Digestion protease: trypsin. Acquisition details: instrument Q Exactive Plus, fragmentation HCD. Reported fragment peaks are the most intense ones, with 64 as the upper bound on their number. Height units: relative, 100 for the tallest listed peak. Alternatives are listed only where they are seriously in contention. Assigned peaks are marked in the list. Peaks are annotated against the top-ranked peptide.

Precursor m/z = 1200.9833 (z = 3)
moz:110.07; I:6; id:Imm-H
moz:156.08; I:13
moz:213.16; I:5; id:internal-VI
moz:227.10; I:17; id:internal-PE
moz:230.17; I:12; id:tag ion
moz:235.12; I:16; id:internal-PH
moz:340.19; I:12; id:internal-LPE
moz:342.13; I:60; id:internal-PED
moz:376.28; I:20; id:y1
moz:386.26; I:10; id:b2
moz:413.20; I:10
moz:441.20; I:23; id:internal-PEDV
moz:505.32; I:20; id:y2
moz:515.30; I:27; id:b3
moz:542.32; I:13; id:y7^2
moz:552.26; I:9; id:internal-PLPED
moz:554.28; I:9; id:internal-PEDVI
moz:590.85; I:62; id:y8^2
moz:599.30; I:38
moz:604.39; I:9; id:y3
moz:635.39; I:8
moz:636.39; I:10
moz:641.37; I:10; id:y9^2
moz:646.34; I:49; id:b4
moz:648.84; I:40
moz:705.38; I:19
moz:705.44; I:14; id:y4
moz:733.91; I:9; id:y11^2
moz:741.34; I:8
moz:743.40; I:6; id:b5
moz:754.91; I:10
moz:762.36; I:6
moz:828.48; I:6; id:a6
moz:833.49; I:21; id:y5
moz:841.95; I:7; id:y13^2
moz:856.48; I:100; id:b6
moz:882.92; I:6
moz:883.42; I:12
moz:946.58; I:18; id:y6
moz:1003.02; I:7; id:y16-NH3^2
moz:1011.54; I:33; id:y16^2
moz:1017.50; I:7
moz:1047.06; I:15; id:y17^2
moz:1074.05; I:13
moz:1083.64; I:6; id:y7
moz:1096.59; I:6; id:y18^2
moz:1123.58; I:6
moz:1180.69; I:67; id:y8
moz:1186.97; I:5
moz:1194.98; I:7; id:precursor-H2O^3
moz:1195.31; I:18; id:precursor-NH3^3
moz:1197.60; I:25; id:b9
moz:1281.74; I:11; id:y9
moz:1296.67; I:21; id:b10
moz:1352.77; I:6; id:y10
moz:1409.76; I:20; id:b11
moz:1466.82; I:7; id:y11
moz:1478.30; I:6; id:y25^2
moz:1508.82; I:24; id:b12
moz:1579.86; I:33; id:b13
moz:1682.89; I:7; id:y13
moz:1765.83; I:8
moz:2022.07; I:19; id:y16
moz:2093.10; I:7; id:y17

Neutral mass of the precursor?
3599.928 Da. Working: subtract the proton mass 1.00728 from the m/z, then multiply by 3.

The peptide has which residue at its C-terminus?
K (lysine).

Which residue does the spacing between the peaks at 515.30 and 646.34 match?
A difference of 131.04 is observed; it matches methionine (M), residue mass 131.04.

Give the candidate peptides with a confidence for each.
[TMT6plex]-GVEMPLPEDVIVAPELSENATPHLQTVEK[TMT6plex]
Match probability: 0.99
Competing matches: none in contention

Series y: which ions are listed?
y1, y2, y3, y4, y5, y6, y7, y8, y9, y10, y11, y13, y16, y17, y18 and y25.

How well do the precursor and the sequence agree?
Error +3.3 ppm vs. calculated m/z 1200.9794.

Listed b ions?
b2, b3, b4, b5, b6, b9, b10, b11, b12 and b13.

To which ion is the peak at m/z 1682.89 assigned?
The annotation at m/z 1682.89 is y13, which stands for the last 13 residues (SENATPHLQTVEK), charge 1+.